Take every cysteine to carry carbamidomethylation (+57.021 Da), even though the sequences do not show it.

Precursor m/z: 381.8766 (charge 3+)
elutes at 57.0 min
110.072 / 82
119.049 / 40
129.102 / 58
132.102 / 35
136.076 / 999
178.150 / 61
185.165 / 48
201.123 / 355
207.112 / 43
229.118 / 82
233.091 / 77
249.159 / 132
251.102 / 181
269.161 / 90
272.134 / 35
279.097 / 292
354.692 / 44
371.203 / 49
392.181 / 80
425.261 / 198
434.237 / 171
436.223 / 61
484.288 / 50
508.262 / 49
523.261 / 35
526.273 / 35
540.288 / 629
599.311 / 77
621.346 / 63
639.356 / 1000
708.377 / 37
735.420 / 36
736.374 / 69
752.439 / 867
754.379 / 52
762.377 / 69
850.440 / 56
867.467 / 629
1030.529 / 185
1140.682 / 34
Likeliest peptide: IYDLVDRHL
Confidence: 99%
Modifications: none
Elemental formula: C52H82N14O15
Error: -0.4 ppm
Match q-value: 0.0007
Taxon: Homo sapiens
Neutral mass: 1142.608 Da
Fragment assignments:
110.072 / 82 Imm-H
119.049 / 40 ?
129.102 / 58 ?
132.102 / 35 y(1)
136.076 / 999 Imm-Y
178.150 / 61 ?
185.165 / 48 ?
201.123 / 355 int(DL-CO)
207.112 / 43 ?
229.118 / 82 int(DL)
233.091 / 77 ?
249.159 / 132 a(2)
251.102 / 181 int(YD-CO)
269.161 / 90 y(2)
272.134 / 35 int(DR)
279.097 / 292 int(YD)
354.692 / 44 ?
371.203 / 49 int(VDR)
392.181 / 80 b(3)
425.261 / 198 y(3)
434.237 / 171 y(7)++
436.223 / 61 ?
484.288 / 50 int(LVDR)
508.262 / 49 int(VDRH)
523.261 / 35 y(4)-NH3
526.273 / 35 ?
540.288 / 629 y(4)
599.311 / 77 ?
621.346 / 63 y(5)-H2O
639.356 / 1000 y(5)
708.377 / 37 ?
735.420 / 36 y(6)-NH3
736.374 / 69 ?
752.439 / 867 y(6)
754.379 / 52 ?
762.377 / 69 ?
850.440 / 56 y(7)-NH3
867.467 / 629 y(7)
1030.529 / 185 y(8)
1140.682 / 34 ?

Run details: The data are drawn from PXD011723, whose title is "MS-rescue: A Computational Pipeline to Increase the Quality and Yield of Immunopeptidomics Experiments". In terms of species, the sample is from Homo sapiens. The sample: strain: Jurkat; material: cells; health: T-cell acute lymphoblastic leukemia; treatment: lysis with sodium deoxycholate; dose: 0.25% (w/v); extract: HLA class I immunoprecipitation (W6/32); fraction: pooled even fractions. Digestion protocol: none (no protease). The instrument was Orbitrap Fusion Lumos.